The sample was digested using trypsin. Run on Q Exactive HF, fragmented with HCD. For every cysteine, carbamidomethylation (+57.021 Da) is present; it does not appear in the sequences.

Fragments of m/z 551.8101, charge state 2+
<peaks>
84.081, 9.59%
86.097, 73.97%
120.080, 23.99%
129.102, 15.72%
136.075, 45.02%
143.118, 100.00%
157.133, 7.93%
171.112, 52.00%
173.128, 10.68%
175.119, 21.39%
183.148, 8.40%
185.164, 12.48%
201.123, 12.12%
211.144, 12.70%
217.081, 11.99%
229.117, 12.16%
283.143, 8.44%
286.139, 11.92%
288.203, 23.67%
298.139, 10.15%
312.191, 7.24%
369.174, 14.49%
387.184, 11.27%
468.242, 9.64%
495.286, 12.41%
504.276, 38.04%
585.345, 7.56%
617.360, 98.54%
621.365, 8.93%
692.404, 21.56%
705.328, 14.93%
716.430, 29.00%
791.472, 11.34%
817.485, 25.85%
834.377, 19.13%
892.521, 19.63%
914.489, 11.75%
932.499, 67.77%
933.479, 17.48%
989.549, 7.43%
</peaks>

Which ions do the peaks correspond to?
immonium L/I = 86.10, a2 = 143.12, b2 = 171.11, int TV-CO = 173.13, y1 = 175.12, int TV = 201.12, int DT = 217.08, int ID = 229.12, b3 = 286.14, y2 = 288.20, b4-H2O = 369.17, b4 = 387.18, b5-H2O = 468.24, y4 = 504.28, y5 = 617.36, y6 = 716.43, y7 = 817.49, y8-H2O = 914.49, y8 = 932.50

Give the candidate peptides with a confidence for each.
GIDTVLSEIR (99%)

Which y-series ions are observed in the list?
y1, y2, y4, y5, y6, y7 and y8.

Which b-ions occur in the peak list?
b2, b3 and b4.

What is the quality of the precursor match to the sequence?
By calculation the m/z is 551.8088, which means an error of +2.4 ppm.

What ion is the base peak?
m/z 143.118 is a2: the first 2 residues (GI), charge 1+, minus CO.